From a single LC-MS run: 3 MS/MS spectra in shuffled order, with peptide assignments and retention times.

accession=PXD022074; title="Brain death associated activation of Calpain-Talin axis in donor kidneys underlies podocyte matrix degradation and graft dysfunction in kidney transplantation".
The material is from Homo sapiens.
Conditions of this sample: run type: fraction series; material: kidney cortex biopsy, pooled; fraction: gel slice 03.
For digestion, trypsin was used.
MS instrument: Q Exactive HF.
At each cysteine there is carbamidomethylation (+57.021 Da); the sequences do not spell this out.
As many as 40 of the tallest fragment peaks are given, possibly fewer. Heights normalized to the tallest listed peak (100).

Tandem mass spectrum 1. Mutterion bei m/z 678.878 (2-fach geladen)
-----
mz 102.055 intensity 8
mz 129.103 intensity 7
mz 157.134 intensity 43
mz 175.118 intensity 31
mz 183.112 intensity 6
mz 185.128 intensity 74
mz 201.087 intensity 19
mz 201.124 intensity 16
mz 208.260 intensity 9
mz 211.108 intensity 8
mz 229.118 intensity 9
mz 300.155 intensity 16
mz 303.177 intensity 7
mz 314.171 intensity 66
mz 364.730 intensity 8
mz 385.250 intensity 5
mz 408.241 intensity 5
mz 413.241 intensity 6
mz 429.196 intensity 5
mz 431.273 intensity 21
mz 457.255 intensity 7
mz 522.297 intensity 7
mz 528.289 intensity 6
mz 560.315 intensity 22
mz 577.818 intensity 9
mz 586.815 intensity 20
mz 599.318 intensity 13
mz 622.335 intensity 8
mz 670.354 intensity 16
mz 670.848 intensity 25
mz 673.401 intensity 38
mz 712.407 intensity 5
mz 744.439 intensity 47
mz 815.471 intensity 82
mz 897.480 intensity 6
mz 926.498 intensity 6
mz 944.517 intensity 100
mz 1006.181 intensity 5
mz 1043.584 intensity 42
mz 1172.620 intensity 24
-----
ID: LAEVEAALEKQR 0.99
Identified fragments: 175.118 -> y1, 303.177 -> y2, 431.273 -> y3, 560.315 -> y4, 673.401 -> y5, 744.439 -> y6, 815.471 -> y7, 408.241 -> y7^2, 944.517 -> y8, 1043.584 -> y9, 522.297 -> y9^2, 1172.620 -> y10, 586.815 -> y10^2, 622.335 -> y11^2, 185.128 -> b2, 314.171 -> b3, 413.241 -> b4, 577.818 -> y10-H2O^2, 157.134 -> a2, 670.354 -> precursor-NH3^2, 201.087 -> internal-AE, 201.124 -> internal-EV-CO, 211.108 -> internal-EV-H2O, 229.118 -> internal-EV, 300.155 -> internal-AEV, 429.196 -> internal-AEVE, 102.055 -> imm(E)
Recorded at 37.2 min

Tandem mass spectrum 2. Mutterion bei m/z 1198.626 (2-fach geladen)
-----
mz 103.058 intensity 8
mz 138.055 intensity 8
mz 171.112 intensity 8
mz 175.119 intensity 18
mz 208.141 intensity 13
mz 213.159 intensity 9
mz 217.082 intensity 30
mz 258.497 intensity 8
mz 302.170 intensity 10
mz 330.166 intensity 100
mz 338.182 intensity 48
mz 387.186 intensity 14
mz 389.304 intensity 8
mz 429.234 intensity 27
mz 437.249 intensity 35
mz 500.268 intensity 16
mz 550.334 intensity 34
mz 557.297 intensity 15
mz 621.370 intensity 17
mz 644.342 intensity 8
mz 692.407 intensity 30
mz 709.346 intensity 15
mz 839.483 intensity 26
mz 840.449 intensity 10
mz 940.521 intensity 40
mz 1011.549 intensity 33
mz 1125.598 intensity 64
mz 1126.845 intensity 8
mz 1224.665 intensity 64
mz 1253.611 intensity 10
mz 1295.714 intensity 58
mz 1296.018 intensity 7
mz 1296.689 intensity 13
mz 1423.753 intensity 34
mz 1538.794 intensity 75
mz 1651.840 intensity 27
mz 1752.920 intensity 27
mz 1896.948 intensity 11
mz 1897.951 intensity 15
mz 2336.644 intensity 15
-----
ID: TDIVAGSTIDQAVNATFAALVYR 0.99
Identified fragments: 175.119 -> y1, 338.182 -> y2, 437.249 -> y3, 550.334 -> y4, 621.370 -> y5, 692.407 -> y6, 839.483 -> y7, 940.521 -> y8, 1011.549 -> y9, 1125.598 -> y10, 1224.665 -> y11, 1295.714 -> y12, 1423.753 -> y13, 1538.794 -> y14, 1752.920 -> y16, 1896.948 -> y18, 217.082 -> b2, 330.166 -> b3, 429.234 -> b4, 500.268 -> b5, 557.297 -> b6, 840.449 -> b9-H2O, 302.170 -> a3, 171.112 -> internal-VA, 213.159 -> internal-IV, 1897.951 -> y18 iso1
Recorded at 78.6 min

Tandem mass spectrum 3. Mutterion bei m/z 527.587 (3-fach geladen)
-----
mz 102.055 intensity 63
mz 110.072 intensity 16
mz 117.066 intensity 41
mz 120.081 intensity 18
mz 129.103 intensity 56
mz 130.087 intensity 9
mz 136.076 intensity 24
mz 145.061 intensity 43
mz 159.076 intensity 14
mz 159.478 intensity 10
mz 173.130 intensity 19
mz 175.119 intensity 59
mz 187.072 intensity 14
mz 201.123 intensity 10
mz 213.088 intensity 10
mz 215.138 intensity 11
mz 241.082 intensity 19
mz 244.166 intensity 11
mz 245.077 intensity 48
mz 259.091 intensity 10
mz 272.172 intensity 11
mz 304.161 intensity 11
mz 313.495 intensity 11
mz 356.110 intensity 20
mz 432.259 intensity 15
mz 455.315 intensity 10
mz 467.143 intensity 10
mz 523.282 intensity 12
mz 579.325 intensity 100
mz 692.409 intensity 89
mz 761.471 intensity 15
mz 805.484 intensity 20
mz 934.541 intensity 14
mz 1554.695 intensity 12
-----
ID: SGEEDEEILFKER 0.99
Identified fragments: 175.119 -> y1, 304.161 -> y2, 432.259 -> y3, 579.325 -> y4, 692.409 -> y5, 805.484 -> y6, 934.541 -> y7, 145.061 -> b2, 523.282 -> y8-H2O^2, 117.066 -> a2, 159.076 -> internal-GE-CO, 187.072 -> internal-GE, 241.082 -> internal-EE-H2O, 245.077 -> internal-ED, 259.091 -> internal-EE, 102.055 -> imm(E), 120.081 -> imm(F)
Recorded at 42.1 min